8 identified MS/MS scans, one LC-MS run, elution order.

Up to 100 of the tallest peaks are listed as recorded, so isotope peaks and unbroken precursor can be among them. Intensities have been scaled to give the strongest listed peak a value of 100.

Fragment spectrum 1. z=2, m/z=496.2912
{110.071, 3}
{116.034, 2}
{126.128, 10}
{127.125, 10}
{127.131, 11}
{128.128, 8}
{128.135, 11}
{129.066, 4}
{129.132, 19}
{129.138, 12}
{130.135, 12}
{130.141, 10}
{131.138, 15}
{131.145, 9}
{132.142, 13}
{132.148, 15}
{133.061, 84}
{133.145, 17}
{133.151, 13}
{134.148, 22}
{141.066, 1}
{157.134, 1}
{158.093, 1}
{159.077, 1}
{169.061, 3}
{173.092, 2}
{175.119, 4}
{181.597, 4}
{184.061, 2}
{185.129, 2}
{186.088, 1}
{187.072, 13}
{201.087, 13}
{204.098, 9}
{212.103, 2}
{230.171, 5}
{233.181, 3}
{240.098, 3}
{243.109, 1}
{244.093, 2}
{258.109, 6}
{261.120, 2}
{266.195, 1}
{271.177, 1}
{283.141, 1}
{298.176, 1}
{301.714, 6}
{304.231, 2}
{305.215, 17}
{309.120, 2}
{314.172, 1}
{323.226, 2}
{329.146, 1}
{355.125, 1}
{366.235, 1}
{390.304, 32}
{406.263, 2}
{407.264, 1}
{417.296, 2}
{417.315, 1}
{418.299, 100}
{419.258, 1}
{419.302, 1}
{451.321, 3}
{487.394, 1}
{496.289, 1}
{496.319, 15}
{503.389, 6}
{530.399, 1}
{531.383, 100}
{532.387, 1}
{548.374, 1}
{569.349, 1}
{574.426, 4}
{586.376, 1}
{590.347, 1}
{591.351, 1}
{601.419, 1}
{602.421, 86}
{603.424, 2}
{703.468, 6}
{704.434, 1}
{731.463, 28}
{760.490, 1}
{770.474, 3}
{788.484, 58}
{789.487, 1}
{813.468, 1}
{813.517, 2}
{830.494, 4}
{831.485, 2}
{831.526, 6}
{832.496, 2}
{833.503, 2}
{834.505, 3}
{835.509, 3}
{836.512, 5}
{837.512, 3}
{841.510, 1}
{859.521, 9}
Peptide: (tmtpro)-IIAEGAN [secure, 99%]
Molecular formula: C37[13C]7H75N9[15N]2O14
Calculated mass: 990.5671 Da
Fragment assignments: 531.38 = b(2); 418.30 = b(1); 602.42 = b(3); 788.48 = b(5); 390.30 = a(1); 731.46 = b(4); 134.15 = tag reporter; 129.13 = tag reporter; 133.15 = tag reporter; 305.22 = intact tag; 132.15 = tag reporter; 131.14 = tag reporter; 187.07 = y(2)-NH3; 132.14 = tag reporter; 133.15 = tag reporter; 201.09 = int AE; 129.14 = tag reporter; 130.14 = tag reporter; 127.13 = tag reporter; 128.14 = tag reporter; 130.14 = tag reporter; 127.13 = tag reporter; 126.13 = tag reporter; 204.10 = y(2); 859.52 = b(6); 131.15 = tag reporter; 128.13 = tag reporter; 703.47 = a(4); 258.11 = int AEG; 831.53 = a(6); 503.39 = a(2); 574.43 = a(3); 129.07 = int GA; 770.47 = b(5)-H2O; 240.10 = int AEG-H2O; 173.09 = int AE-CO; 261.12 = y(3); 244.09 = y(3)-NH3; 185.13 = int IA; 116.03 = y(1)-NH3; 603.42 = b(3) isotope; 760.49 = a(5); 314.17 = int IAE; 243.11 = y(3)-H2O; 532.39 = b(2) isotope; 186.09 = y(2)-H2O; 789.49 = b(5) isotope; 841.51 = b(6)-H2O; 329.15 = int AEGA; 157.13 = int IA-CO; 419.30 = b(1) isotope; 496.29 = prec++

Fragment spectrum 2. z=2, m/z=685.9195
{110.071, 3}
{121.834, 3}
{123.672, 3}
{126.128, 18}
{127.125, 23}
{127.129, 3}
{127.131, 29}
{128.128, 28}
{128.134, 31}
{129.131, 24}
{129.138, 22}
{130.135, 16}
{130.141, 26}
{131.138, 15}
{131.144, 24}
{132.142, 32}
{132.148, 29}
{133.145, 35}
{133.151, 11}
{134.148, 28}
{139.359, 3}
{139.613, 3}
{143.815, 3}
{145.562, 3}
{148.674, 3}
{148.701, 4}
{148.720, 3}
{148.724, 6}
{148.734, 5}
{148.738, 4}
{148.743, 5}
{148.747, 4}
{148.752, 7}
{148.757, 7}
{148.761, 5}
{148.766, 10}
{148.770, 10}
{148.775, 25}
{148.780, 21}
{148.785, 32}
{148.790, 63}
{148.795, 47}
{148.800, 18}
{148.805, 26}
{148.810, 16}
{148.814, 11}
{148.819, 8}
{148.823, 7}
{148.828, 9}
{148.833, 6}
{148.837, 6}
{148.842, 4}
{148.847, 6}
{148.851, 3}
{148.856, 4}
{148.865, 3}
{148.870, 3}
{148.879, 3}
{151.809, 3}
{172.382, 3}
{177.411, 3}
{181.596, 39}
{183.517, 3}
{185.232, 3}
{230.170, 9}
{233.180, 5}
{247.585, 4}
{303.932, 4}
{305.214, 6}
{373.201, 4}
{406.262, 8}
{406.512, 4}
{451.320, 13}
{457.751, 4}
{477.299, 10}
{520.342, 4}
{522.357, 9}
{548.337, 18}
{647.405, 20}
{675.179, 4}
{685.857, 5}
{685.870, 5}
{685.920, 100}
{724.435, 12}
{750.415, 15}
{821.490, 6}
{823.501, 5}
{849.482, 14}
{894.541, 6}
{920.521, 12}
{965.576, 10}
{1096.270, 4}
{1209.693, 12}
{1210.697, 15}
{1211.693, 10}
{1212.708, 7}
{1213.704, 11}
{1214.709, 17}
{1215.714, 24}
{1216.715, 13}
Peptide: (tmtpro)-TAAVCVAK(tmtpro) [secure, 99%]
Molecular formula: C48[13C]14H109N11[15N]4O16S
Calculated mass: 1369.8249 Da
Fragment assignments: 685.92 = prec++; 133.15 = tag reporter; 132.14 = tag reporter; 128.13 = tag reporter; 132.15 = tag reporter; 127.13 = tag reporter; 128.13 = tag reporter; 134.15 = tag reporter; 130.14 = tag reporter; 131.14 = tag reporter; 129.13 = tag reporter; 127.13 = tag reporter; 129.14 = tag reporter; 647.41 = b(4); 548.34 = b(3); 126.13 = tag reporter; 130.14 = tag reporter; 750.42 = b(5); 131.14 = tag reporter; 849.48 = b(6); 451.32 = y(1); 920.52 = b(7); 724.44 = y(4); 133.15 = tag reporter; 965.58 = y(7); 477.30 = b(2); 522.36 = y(2); 406.26 = b(1); 305.21 = intact tag; 894.54 = y(6); 821.49 = a(6); 823.50 = y(5); 520.34 = a(3); 127.13 = tag reporter

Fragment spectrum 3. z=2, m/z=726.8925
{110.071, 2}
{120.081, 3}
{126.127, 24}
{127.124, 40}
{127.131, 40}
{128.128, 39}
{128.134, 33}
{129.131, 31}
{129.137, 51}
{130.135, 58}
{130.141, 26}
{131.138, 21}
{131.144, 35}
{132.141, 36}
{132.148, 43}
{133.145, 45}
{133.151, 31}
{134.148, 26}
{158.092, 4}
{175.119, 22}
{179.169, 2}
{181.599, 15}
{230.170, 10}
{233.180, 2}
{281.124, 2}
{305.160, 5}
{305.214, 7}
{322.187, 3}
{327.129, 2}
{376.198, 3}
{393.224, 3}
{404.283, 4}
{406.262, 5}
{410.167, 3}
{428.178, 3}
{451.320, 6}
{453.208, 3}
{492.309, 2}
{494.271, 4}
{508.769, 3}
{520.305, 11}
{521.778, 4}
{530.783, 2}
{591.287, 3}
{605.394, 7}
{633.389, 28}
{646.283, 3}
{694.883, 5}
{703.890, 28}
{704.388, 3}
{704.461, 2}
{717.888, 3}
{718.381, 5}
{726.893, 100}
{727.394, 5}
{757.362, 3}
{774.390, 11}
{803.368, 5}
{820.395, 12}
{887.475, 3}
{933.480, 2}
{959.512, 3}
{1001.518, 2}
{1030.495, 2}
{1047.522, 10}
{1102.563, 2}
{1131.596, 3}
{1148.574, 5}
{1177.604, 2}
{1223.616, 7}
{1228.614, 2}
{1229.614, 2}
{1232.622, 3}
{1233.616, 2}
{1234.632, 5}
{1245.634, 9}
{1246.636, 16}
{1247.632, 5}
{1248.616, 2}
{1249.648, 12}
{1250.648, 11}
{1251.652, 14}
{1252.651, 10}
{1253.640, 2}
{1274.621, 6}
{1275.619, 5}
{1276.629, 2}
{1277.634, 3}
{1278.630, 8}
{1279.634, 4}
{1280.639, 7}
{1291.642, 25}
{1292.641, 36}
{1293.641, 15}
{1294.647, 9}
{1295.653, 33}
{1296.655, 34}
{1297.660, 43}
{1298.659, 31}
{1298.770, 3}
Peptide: (tmtpro)-TNLPS(fo)NTAFR [probable, 90%]
Molecular formula: C57[13C]7H102N16[15N]2O20
Calculated mass: 1451.7693 Da
Fragment assignments: 726.89 = prec++; 130.14 = tag reporter; 129.14 = tag reporter; 133.15 = tag reporter; 132.15 = tag reporter; 127.13 = tag reporter; 127.12 = tag reporter; 128.13 = tag reporter; 132.14 = tag reporter; 131.14 = tag reporter; 128.13 = tag reporter; 129.13 = tag reporter; 133.15 = tag reporter; 633.39 = b(3); 134.15 = tag reporter; 130.14 = tag reporter; 126.13 = tag reporter; 175.12 = y(1); 131.14 = tag reporter; 820.40 = y(7); 520.31 = b(2); 1047.52 = y(9); 305.21 = intact tag; 605.39 = a(3); 406.26 = b(1); 305.16 = y(2)-NH3; 803.37 = y(7)-NH3; 727.39 = prec++ isotope; 718.38 = prec-NH3++; 494.27 = y(4); 158.09 = y(1)-NH3; 959.51 = b(6); 120.08 = Imm-F; 591.29 = y(5)-NH3; 393.22 = y(3); 646.28 = int PS(fo)NTAF; 428.18 = int PS(fo)NT; 322.19 = y(2); 717.89 = prec-H2O++; 1131.60 = b(8); 376.20 = y(3)-NH3; 933.48 = y(8); 492.31 = a(2); 327.13 = int PS(fo)N; 1030.50 = y(9)-NH3

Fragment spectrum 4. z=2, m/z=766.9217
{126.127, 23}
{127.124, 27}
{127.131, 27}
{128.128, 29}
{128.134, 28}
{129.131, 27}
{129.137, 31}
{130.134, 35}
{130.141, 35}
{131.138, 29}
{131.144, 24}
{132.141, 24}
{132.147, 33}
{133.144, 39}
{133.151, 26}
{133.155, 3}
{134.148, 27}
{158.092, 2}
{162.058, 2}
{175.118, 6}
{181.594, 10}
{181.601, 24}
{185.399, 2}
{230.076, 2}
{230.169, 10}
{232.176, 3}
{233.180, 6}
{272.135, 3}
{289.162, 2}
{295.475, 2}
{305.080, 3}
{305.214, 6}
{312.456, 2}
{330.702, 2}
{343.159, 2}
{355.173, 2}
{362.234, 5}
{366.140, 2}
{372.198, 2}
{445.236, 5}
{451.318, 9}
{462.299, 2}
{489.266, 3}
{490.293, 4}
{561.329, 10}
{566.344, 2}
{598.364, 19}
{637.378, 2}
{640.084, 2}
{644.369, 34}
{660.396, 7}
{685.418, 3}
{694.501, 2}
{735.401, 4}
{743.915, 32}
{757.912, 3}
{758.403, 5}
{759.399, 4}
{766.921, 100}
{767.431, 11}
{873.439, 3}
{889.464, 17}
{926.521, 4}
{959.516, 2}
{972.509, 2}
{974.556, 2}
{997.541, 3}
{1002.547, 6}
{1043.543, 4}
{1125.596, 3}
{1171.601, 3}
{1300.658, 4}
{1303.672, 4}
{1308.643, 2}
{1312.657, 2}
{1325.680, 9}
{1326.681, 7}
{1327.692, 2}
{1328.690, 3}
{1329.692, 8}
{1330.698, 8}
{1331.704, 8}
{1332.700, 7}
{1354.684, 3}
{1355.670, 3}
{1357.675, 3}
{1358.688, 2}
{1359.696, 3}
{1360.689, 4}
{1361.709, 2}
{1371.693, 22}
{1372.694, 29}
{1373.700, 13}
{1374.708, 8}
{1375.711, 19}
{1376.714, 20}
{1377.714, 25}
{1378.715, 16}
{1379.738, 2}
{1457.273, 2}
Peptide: (tmtpro)-GQAVNDLIT(fo)NR [probable, 85%] or anything else [outside chance, 15%]
Molecular formula: C58[13C]7H110N18[15N]2O22
Calculated mass: 1531.8279 Da
Fragment assignments: 766.92 = prec++; 133.14 = tag reporter; 130.13 = tag reporter; 130.14 = tag reporter; 644.37 = y(5); 132.15 = tag reporter; 129.14 = tag reporter; 131.14 = tag reporter; 128.13 = tag reporter; 128.13 = tag reporter; 127.12 = tag reporter; 134.15 = tag reporter; 129.13 = tag reporter; 127.13 = tag reporter; 133.15 = tag reporter; 131.14 = tag reporter; 132.14 = tag reporter; 126.13 = tag reporter; 889.46 = b(6); 767.43 = prec++ isotope; 561.33 = b(3); 660.40 = b(4); 1002.55 = b(7); 175.12 = y(1); 305.21 = intact tag; 758.40 = prec-NH3++; 362.23 = b(1); 490.29 = b(2); 1043.54 = y(9); 133.16 = tag reporter; 272.14 = y(2)-NH3; 873.44 = y(7); 1171.60 = y(10); 757.91 = prec-H2O++; 462.30 = a(2); 972.51 = y(8); 158.09 = y(1)-NH3; 974.56 = a(7); 343.16 = int NDL; 289.16 = y(2)

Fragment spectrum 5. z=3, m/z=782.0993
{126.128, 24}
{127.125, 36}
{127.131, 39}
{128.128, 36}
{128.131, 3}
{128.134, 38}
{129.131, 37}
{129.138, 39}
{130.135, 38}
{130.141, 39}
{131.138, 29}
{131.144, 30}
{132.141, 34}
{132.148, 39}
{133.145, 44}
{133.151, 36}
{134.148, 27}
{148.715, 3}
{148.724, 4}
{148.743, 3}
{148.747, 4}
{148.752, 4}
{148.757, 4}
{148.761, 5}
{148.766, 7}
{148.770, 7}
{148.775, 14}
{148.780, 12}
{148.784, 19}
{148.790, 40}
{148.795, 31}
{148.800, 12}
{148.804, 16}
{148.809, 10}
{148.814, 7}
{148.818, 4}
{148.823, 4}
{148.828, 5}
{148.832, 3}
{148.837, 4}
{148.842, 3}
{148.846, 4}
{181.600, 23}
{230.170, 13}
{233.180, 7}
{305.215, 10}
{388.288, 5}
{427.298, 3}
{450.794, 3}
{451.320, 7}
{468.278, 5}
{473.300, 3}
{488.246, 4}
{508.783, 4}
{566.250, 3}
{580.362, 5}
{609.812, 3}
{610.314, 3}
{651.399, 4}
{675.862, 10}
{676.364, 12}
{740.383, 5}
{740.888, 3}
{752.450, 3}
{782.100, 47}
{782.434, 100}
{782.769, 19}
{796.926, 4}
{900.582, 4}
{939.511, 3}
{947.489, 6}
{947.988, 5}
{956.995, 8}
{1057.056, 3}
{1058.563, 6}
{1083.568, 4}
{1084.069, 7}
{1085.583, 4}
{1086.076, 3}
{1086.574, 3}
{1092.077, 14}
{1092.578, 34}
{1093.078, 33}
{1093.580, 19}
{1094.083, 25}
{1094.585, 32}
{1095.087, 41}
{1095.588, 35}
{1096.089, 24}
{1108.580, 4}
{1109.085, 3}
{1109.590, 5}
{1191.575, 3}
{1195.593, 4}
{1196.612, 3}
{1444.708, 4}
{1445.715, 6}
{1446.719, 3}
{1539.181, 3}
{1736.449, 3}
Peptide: (tmtpro)-YK(tmtpro)PESDELTAEK(tmtpro) and a sodium ion in place of a proton (+21.982 Da), position not fixed by the fragments [probable, 90%]
Fragment assignments: 782.43 = prec+++ isotope; 782.10 = prec+++; 133.15 = tag reporter; 130.14 = tag reporter; 132.15 = tag reporter; 127.13 = tag reporter; 129.14 = tag reporter; 130.14 = tag reporter; 128.13 = tag reporter; 129.13 = tag reporter; 128.13 = tag reporter; 133.15 = tag reporter; 127.13 = tag reporter; 132.14 = tag reporter; 1092.58 = y(7)-NH3; 131.14 = tag reporter; 131.14 = tag reporter; 134.15 = tag reporter; 126.13 = tag reporter; 1093.58 = y(7)-NH3 isotope; 782.77 = prec+++ 2nd isotope; 676.36 = b(6)++ isotope; 305.22 = intact tag; 675.86 = b(6)++; 451.32 = y(1); 1445.72 = y(10) isotope; 947.49 = b(11)++; 468.28 = b(1); 947.99 = b(11)++ isotope; 580.36 = y(2); 740.38 = b(7)++; 651.40 = y(3); 900.58 = b(2); 1444.71 = y(10); 796.93 = b(8)++; 752.45 = y(4); 128.13 = tag reporter; 1446.72 = y(10) 2nd isotope; 740.89 = b(7)++ isotope; 450.79 = b(2)++

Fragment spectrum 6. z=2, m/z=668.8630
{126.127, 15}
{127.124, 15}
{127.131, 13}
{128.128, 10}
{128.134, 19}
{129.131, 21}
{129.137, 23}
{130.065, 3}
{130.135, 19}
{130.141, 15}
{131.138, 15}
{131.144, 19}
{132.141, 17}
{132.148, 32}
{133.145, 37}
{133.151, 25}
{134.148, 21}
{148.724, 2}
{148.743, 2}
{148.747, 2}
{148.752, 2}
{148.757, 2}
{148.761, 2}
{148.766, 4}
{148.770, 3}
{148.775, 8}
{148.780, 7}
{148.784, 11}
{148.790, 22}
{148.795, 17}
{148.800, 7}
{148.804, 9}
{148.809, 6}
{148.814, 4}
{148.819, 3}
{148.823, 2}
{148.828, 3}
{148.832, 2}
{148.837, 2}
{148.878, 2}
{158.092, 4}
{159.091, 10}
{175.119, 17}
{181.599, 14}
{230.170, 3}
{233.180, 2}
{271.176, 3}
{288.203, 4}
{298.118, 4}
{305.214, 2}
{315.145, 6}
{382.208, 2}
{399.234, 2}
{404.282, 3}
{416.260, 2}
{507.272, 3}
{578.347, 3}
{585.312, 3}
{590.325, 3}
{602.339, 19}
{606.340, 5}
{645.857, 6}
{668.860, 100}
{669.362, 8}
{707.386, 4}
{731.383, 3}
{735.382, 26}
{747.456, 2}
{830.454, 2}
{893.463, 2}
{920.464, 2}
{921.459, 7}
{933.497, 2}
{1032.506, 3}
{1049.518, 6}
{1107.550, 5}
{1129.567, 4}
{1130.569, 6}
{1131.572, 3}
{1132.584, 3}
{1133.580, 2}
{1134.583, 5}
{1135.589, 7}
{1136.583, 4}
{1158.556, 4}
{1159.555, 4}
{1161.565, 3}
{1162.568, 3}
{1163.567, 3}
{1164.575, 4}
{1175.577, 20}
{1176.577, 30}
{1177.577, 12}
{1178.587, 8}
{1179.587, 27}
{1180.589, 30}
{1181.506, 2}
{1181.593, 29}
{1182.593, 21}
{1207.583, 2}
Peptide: (tmtpro)-SS(fo)VEWQIR [probable, 85%] or (tmtpro)-S(fo)SVEWQIR [outside chance, 5%]
Molecular formula: C53[13C]7H94N14[15N]2O18
Calculated mass: 1335.7108 Da
Fragment assignments (first sequence): 668.86 = prec++; 133.15 = tag reporter; 132.15 = tag reporter; 735.38 = b(4); 133.15 = tag reporter; 129.14 = tag reporter; 129.13 = tag reporter; 134.15 = tag reporter; 130.14 = tag reporter; 131.14 = tag reporter; 602.34 = y(4); 128.13 = tag reporter; 132.14 = tag reporter; 175.12 = y(1); 131.14 = tag reporter; 126.13 = tag reporter; 130.14 = tag reporter; 127.12 = tag reporter; 127.13 = tag reporter; 128.13 = tag reporter; 159.09 = Imm-W; 669.36 = prec++ isotope; 921.46 = b(5); 1049.52 = b(6); 606.34 = b(3); 158.09 = y(1)-NH3; 707.39 = a(4); 288.20 = y(2); 271.18 = y(2)-NH3; 507.27 = b(2); 731.38 = y(5); 578.35 = a(3); 585.31 = y(4)-NH3; 399.23 = y(3)-NH3; 830.45 = y(6); 416.26 = y(3); 893.46 = a(5); 305.21 = intact tag

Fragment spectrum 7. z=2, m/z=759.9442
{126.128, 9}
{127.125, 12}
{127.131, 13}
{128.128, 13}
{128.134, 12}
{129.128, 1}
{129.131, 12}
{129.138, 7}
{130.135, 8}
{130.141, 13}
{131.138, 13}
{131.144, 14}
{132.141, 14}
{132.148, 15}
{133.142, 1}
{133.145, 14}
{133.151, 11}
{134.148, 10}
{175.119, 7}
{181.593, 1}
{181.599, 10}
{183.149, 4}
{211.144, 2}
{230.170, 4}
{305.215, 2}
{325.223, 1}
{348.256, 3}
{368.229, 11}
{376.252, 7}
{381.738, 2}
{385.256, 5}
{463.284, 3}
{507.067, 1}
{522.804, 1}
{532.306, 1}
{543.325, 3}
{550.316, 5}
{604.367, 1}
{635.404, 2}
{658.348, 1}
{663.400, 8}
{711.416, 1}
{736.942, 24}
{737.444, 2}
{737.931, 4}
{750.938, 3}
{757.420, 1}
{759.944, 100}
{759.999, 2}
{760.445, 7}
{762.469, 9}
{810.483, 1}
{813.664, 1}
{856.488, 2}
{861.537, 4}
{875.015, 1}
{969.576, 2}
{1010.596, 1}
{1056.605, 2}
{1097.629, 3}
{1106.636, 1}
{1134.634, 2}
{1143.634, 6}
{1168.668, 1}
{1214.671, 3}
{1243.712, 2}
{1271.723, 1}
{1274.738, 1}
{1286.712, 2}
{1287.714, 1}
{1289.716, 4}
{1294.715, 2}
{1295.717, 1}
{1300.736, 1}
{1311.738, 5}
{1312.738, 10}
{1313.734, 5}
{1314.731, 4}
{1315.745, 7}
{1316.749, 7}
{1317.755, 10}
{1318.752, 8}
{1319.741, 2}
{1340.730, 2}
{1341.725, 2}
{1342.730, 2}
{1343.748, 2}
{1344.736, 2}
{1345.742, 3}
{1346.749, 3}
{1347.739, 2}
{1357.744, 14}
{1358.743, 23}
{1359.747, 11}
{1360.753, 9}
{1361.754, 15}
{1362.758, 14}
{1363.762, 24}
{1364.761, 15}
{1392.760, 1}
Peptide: (tmtpro)-ASSIVVS(fo)GTPIR [probable, 85%] or anything else [outside chance, 15%]
Molecular formula: C60[13C]7H116N16[15N]2O21
Calculated mass: 1517.8738 Da
Fragment assignments: 759.94 = prec++; 132.15 = tag reporter; 131.14 = tag reporter; 132.14 = tag reporter; 133.15 = tag reporter; 127.13 = tag reporter; 131.14 = tag reporter; 130.14 = tag reporter; 128.13 = tag reporter; 128.13 = tag reporter; 127.13 = tag reporter; 129.13 = tag reporter; 133.15 = tag reporter; 368.23 = y(3)-NH3; 134.15 = tag reporter; 762.47 = b(5); 126.13 = tag reporter; 130.14 = tag reporter; 663.40 = b(4); 175.12 = y(1); 129.14 = tag reporter; 376.25 = b(1); 760.45 = prec++ isotope; 1143.63 = y(11); 550.32 = b(3); 385.26 = y(3); 861.54 = b(6); 543.33 = y(5); 463.28 = b(2); 348.26 = a(1); 750.94 = prec-H2O++; 856.49 = y(8); 1056.61 = y(10); 635.40 = a(4); 1134.63 = b(9); 969.58 = y(9); 305.22 = intact tag; 757.42 = y(7); 532.31 = b(3)-H2O; 658.35 = y(6); 1106.64 = a(9); 129.13 = tag reporter; 133.14 = tag reporter

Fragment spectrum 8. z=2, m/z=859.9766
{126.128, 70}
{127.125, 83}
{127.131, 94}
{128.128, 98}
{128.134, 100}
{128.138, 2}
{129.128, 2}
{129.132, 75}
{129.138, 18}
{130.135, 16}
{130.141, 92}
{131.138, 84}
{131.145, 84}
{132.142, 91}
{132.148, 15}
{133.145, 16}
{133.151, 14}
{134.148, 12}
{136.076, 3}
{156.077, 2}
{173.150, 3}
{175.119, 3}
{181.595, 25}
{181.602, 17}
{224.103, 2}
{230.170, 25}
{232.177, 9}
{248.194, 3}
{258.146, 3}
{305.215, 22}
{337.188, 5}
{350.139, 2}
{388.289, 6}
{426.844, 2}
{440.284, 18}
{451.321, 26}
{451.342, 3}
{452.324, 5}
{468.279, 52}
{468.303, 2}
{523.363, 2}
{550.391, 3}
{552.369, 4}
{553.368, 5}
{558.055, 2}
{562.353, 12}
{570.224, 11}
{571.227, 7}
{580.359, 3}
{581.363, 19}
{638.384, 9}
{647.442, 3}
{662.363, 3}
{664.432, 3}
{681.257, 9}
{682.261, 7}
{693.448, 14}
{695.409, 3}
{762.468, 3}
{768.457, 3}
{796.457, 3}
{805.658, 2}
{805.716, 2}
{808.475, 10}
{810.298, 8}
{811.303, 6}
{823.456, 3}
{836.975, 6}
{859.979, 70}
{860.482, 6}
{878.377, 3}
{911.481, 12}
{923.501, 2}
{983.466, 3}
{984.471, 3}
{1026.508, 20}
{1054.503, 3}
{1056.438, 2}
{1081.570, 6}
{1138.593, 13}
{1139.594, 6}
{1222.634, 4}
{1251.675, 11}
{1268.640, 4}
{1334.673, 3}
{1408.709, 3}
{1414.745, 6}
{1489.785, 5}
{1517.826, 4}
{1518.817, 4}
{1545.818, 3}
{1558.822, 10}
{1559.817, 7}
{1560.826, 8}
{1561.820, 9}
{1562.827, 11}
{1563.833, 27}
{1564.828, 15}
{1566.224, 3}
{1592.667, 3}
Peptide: (tmtpro)-YLGGTDDLT(fo)K(tmtpro) [probable, 90%]
Molecular formula: C64[13C]14H125N13[15N]4O25
Calculated mass: 1717.9384 Da
Fragment assignments: 128.13 = tag reporter; 128.13 = tag reporter; 127.13 = tag reporter; 130.14 = tag reporter; 132.14 = tag reporter; 131.14 = tag reporter; 131.15 = tag reporter; 127.13 = tag reporter; 129.13 = tag reporter; 859.98 = prec++; 126.13 = tag reporter; 468.28 = b(1); 451.32 = y(1); 305.22 = intact tag; 1026.51 = b(7); 581.36 = b(2); 440.28 = a(1); 129.14 = tag reporter; 130.14 = tag reporter; 133.15 = tag reporter; 132.15 = tag reporter; 693.45 = y(3); 133.15 = tag reporter; 1138.59 = y(8); 911.48 = b(6); 134.15 = tag reporter; 562.35 = y(2)-H2O; 1251.68 = y(9); 808.48 = y(4); 638.38 = b(3); 860.48 = prec++ isotope; 1081.57 = y(7); 1139.59 = y(8) isotope; 553.37 = a(2); 452.32 = y(1) isotope; 1268.64 = b(9); 796.46 = b(5); 580.36 = y(2); 768.46 = a(5); 695.41 = b(4); 136.08 = Imm-Y; 923.50 = y(5); 129.13 = tag reporter; 128.14 = tag reporter

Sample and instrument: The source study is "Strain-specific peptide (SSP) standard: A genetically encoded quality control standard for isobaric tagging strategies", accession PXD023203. The analysed material came from Mus musculus. Conditions of this sample: material: liver; mixed channels: liver from 8 mouse strains (129S1/SvImJ, A/J, C57BL/6J, CAST/EiJ, NOD/ShiLtJ, NZO/HlLtJ, PWK/PhJ, WSB/EiJ). The protease here was trypsin. The spectra come from Orbitrap Eclipse, and fragmentation was by HCD.